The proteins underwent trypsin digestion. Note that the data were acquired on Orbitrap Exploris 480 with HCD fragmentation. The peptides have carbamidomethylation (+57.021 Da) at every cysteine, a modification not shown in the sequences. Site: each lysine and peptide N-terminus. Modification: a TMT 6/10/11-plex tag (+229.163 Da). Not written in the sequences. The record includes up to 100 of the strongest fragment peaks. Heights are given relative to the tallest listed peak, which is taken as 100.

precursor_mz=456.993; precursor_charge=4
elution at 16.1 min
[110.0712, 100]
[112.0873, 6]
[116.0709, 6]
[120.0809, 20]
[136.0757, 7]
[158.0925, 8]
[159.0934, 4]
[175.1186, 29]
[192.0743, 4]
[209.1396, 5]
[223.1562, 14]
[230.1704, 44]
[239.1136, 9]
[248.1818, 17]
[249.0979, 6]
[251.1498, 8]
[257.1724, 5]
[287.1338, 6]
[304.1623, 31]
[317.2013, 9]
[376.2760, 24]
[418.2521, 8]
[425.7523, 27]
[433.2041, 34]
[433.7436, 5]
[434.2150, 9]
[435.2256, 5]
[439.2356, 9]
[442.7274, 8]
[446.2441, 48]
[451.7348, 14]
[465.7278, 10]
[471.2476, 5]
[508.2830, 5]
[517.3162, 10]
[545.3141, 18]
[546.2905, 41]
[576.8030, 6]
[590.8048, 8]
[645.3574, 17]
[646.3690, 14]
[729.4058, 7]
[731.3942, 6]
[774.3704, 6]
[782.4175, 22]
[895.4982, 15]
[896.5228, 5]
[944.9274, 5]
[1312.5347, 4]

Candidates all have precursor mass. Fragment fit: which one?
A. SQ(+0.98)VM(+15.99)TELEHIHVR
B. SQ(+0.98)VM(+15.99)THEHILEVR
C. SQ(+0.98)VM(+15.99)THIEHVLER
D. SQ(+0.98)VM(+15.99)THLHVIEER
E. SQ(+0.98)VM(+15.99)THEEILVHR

(D)
Matched b and y ions by option: 4 for A, 6 for B, 8 for C, 12 for D and 6 for E.

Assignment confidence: 90%
Runners-up: SQ(+0.98)VMTH(+15.99)LHVIEER 10%
What each peak is for the leading candidate:
m/z 110.0712: immonium H
m/z 112.0873: immonium R-NH3
m/z 158.0925: y1-NH3
m/z 175.1186: y1
m/z 223.1562: internal HL-CO
m/z 230.1704: whole tag
m/z 239.1136: internal TH
m/z 251.1498: internal HL
m/z 287.1338: y2-NH3
m/z 304.1623: y2
m/z 317.2013: b1
m/z 418.2521: a2
m/z 433.2041: y3
m/z 446.2441: b2
m/z 465.7278: b6^2+
m/z 471.2476: internal VIEE
m/z 517.3162: a3
m/z 545.3141: b3
m/z 546.2905: y4
m/z 590.8048: b8^2+
m/z 645.3574: y5
m/z 782.4175: y6
m/z 895.4982: y7